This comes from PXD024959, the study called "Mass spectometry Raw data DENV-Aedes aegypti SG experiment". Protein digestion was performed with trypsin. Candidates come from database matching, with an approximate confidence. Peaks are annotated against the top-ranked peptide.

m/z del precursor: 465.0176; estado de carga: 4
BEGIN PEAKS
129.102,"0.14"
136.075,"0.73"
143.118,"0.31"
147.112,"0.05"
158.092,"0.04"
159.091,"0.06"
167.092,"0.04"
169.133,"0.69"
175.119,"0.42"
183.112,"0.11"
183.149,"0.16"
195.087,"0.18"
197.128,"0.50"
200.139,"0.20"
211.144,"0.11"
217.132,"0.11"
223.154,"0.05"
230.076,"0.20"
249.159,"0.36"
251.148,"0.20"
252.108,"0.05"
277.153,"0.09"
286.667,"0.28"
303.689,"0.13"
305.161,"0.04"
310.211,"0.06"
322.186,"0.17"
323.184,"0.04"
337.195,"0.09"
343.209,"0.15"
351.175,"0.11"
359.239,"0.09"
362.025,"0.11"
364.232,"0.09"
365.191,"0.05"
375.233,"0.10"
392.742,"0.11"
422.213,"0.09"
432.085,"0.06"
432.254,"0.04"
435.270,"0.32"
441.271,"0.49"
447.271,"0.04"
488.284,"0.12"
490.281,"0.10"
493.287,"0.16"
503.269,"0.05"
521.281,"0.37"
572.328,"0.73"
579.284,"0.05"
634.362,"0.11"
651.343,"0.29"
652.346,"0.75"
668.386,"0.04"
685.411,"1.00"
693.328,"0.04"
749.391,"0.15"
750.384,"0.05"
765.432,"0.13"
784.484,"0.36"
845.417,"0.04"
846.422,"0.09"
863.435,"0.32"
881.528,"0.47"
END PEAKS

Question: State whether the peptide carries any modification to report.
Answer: Negative.

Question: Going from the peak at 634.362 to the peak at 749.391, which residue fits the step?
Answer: The observed gap, 115.029, agrees with the residue mass of aspartate (D), 115.027.

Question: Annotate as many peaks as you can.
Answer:
a2+	143.12
y1-NH3+	158.09
internal GH-CO	167.09
internal PV-CO	169.13
y1+	175.12
internal LP-CO	183.15
internal GH	195.09
internal PV	197.13
a3+	200.14
internal LP	211.14
internal LH-CO	223.15
internal DN	230.08
internal LH	251.15
internal GHG	252.11
y4++	286.67
y2-NH3+	305.16
internal LPV	310.21
y2+	322.19
a4+	337.20
y5++	343.21
internal GHGV	351.18
internal LHI	364.23
b4+	365.19
y6++	392.74
b5+	422.21
y3+	435.27
y7++	441.27
internal PVLH	447.27
a6+	493.29
b6-H2O+	503.27
b6+	521.28
y4+	572.33
b7+	634.36
y5-NH3+	668.39
y5+	685.41
b8+	749.39
y6+	784.48
b9-H2O+	845.42
b9+	863.44
y7+	881.53

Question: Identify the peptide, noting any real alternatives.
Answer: GLGHGVLDNLPVLHIFR, confident